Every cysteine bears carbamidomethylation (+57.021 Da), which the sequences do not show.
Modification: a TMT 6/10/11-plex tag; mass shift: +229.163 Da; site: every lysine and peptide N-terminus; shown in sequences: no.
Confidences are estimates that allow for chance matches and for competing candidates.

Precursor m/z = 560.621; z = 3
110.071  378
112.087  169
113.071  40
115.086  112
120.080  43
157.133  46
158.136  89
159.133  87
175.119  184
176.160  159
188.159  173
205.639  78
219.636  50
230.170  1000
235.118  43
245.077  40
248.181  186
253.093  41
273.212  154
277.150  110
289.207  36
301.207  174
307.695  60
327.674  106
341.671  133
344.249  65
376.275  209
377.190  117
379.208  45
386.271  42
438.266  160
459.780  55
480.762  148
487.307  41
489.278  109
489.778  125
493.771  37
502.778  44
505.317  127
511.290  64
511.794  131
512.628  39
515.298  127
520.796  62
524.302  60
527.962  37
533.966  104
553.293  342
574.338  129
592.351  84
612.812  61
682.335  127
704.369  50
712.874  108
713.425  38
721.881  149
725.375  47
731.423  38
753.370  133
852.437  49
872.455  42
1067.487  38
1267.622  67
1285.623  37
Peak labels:
m/z 376.28: y1
m/z 505.32: y2
m/z 301.21: b1
m/z 438.27: b2
m/z 219.64: b2²⁺
m/z 553.29: b3
m/z 277.15: b3²⁺
m/z 682.34: b4
m/z 341.67: b4²⁺
m/z 753.37: b5
m/z 377.19: b5²⁺
m/z 852.44: b6
m/z 487.31: y2-H2O
m/z 574.34: y3-H3PO4
m/z 515.30: y7-H3PO4²⁺
m/z 273.21: a1
m/z 725.38: a5
m/z 527.96: parent-H3PO4³⁺
m/z 110.07: imm. H
m/z 112.09: imm. R-NH3
m/z 230.17: tag ion
Peptide candidates:
1) AHDEAVRS(ph)EK, 99%
PTMs: phosphorylation on S8 | Formula: C62[13C]8H117N18[15N]2O25P | Calculated monoisotopic mass: 1678.8445 Da | Intensity explained: 53% | Cleavages seen: 8 of 9 | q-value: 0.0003 | From protein: Pescadillo homolog (PES1, O00541) | Observed mass: 1678.841 Da | Order taken from the database: R7-S8

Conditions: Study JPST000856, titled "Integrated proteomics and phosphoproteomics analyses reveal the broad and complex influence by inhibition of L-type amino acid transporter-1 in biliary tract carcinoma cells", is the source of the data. In terms of species, the sample is from Homo sapiens. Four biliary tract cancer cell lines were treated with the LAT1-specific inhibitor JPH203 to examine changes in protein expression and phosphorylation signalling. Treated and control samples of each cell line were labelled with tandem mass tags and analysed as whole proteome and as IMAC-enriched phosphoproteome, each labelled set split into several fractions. Experimental condition: strain: KKU-100; material: biliary tract cancer cells; extract: IMAC phosphopeptide enrichment. Peptides were produced with trypsin as the protease. Data were collected on Q Exactive.